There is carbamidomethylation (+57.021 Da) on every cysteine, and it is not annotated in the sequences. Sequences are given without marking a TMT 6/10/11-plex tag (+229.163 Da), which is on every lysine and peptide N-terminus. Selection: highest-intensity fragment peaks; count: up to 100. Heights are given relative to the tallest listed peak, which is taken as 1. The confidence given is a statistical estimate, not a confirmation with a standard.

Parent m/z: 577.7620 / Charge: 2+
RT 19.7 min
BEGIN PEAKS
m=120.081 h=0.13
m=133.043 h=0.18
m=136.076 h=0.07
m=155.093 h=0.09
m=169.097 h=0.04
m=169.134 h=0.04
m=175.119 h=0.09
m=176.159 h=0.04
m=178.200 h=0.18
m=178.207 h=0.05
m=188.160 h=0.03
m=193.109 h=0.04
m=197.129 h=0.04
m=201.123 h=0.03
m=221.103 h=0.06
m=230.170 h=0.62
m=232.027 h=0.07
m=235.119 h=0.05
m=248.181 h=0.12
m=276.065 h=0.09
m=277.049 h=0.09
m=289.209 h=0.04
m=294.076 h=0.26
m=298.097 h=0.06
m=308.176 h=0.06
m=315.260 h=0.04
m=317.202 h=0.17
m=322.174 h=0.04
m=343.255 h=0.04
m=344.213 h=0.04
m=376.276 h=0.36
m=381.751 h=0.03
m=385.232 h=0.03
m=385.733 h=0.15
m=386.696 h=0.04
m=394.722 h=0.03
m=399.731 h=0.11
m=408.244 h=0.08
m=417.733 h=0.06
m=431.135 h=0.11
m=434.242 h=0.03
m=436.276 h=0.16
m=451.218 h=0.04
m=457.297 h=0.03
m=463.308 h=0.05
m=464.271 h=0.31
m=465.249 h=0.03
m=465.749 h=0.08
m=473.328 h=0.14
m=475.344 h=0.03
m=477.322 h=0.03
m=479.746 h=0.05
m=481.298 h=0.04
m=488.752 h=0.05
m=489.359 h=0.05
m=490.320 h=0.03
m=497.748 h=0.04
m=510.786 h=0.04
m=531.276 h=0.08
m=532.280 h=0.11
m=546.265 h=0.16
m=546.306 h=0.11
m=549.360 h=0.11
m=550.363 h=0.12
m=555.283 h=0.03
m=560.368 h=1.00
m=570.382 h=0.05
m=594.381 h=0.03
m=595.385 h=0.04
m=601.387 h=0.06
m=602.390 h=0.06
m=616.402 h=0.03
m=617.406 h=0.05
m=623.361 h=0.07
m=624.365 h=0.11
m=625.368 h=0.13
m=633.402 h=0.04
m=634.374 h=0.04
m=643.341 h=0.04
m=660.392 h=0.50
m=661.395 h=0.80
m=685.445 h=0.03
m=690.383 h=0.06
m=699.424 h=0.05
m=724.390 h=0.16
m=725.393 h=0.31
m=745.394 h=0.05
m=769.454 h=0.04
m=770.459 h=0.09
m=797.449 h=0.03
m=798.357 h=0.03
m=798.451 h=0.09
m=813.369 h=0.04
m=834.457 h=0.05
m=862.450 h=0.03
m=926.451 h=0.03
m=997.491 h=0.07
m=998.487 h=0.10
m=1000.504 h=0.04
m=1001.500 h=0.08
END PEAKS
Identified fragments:
- y2 +CD, 294.076
- y3 +H, 431.135
- b1 +S, 317.202
- b2 +F, 464.271
- b4 +LM[Oxidation], 724.390
- y2-H2O, 276.065
- b4-CH4SO, 660.392
- b5-CH4SO, 797.449
- a1, 289.209
- a2, 436.276
- a3, 549.360
- imm F, 120.081
- imm C(cam), 133.043
- intact tag, 230.170
Suggested sequence: SFLM[Oxidation]HCD
Estimated probability: 0.90
Chemical formula: C46[13C]4H76N11[15N]O15S2
Calculated monoisotopic mass: 1153.5099 Da
Intensity explained: 28%
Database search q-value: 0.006
Source protein: Cytidine monophosphate-N-acetylneuraminic acid hydroxylase (Cmah, Q61419)
Residues: 571-577
Taxon: Mus musculus
Neutral mass: 1153.509 Da

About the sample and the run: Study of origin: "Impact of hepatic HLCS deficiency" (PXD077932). The sample was obtained from Mus musculus. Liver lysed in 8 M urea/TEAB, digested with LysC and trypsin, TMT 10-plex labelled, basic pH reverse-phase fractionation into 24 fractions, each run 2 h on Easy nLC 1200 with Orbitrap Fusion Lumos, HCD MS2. Recorded for this sample: run type: fraction series; material: liver; genotype: Hlcs floxed; time: 24 h fasted; tmt mix: eGFP-injected control and iCre-injected Hlcs liver knockout; fraction: 1. Enzymatic digestion was performed using trypsin. Fragmentation was carried out by HCD, with Orbitrap Fusion Lumos as the instrument.